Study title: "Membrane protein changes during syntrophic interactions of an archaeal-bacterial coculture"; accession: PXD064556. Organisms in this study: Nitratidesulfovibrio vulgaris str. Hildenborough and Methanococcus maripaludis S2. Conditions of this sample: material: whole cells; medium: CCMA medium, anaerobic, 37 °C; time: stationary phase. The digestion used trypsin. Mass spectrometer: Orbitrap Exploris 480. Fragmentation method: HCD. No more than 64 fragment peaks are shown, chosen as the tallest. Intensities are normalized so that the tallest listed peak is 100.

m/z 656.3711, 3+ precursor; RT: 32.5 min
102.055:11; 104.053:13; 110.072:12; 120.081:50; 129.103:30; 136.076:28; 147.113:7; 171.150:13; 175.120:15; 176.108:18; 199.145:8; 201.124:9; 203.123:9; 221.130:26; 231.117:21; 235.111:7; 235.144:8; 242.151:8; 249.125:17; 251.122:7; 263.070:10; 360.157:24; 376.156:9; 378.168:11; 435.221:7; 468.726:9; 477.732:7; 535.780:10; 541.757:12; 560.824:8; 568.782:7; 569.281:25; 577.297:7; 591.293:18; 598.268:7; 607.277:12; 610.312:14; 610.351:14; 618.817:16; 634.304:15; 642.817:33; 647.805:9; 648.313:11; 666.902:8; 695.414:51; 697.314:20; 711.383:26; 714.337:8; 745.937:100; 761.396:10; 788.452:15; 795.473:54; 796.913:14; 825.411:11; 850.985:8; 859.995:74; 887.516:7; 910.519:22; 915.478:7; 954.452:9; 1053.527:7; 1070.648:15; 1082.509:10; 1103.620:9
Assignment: FTEVTGIVPRPWPQALR
Estimated confidence: firm, 99%
Mods: none; Monoisotopic mass: 1966.0789 Da; Precursor mass error: +6.4 ppm; Intensity explained: 47%; From protein: dTDP-4-dehydrorhamnose reductase (rfbD, Q72CC0); Protein positions: 263-279; Observed mass: 1966.091 Da
Ion assignments: 745.937 [y13++]; 859.995 [y15++]; 795.473 [y14++]; 695.414 [y12++]; 120.081 [imm(F)]; 221.130 [a2]; 360.157 [b3-H2O]; 910.519 [y16++]; 231.117 [b2-H2O]; 249.125 [b2]; 175.120 [y1]; 378.168 [b3]; 102.055 [imm(E)]; 201.124 [internal VT]; 1103.620 [y9-NH3]; 560.824 [y9++]; 850.985 [y15-H2O++]; 666.902 [y11++]